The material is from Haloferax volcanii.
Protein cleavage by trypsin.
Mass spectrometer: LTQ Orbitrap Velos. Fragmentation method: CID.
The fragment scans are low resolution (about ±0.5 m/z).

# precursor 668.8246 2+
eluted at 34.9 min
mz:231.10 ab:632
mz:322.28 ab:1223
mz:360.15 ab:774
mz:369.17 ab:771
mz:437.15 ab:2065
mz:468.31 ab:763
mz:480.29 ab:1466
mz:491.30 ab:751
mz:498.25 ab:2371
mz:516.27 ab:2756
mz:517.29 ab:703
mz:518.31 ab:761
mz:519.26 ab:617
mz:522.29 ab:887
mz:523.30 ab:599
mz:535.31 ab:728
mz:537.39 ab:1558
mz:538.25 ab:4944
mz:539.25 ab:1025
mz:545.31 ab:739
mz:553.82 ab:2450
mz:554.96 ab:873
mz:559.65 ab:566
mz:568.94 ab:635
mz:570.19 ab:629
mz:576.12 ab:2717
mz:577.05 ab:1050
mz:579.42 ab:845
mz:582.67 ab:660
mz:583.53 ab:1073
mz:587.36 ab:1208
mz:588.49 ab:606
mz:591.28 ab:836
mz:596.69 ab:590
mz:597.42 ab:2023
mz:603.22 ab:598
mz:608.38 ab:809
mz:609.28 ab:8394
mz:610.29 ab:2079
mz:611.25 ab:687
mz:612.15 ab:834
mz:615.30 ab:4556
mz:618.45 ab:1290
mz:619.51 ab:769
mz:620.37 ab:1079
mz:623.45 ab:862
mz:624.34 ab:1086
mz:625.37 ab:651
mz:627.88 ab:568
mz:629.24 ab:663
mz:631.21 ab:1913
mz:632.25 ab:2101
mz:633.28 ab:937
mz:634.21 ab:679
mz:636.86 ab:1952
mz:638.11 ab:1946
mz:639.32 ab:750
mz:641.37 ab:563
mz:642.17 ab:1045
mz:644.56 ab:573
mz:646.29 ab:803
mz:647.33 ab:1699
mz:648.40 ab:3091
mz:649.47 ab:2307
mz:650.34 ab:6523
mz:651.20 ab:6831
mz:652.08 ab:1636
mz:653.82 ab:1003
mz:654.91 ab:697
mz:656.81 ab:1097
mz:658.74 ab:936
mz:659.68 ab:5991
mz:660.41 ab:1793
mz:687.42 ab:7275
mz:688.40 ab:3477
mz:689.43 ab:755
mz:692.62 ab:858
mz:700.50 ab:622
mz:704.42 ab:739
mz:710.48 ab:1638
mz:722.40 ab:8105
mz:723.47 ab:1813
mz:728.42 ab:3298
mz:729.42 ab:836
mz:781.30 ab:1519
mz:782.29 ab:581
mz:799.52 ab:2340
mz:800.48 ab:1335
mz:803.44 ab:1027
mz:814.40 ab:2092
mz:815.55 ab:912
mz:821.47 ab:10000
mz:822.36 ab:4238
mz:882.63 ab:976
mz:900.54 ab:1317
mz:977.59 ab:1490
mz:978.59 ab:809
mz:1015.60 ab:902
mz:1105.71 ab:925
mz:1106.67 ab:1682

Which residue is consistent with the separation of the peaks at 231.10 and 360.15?
The gap comes to 129.05. The residue that fits is glutamate (E), residue mass 129.04.

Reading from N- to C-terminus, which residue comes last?
Arginine, symbol R.

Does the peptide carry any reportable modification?
The answer is yes: oxidation on M11.

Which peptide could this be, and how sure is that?
TEEGVVLATDM[+15.9949]R
Conf.: near certain, 99%

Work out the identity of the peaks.
ion	m/z
b2	231.10
y2	322.28
b3	360.15
y3	437.15
b5-H2O	498.25
b5	516.27
b5 isotope	517.29
y4	538.25
y4 isotope	539.25
y10 2+	553.82
a6	587.36
y5-H2O	591.28
b6-H2O	597.42
y5	609.28
y5 isotope	610.29
b6	615.30
y11 2+	618.45
p-H2O 2+	659.68
a7	700.50
y6-H2O	704.42
b7-H2O	710.48
y6	722.40
y6 isotope	723.47
b7	728.42
b7 isotope	729.42
b8	799.52
b8 isotope	800.48
y7-H2O	803.44
y7	821.47
y7 isotope	822.36
b9	900.54
y9	977.59
y9 isotope	978.59
b10	1015.60
y10	1106.67

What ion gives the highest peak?
That peak, m/z 821.47, is y7: the last 7 residues (VLATDMR), charge 1+.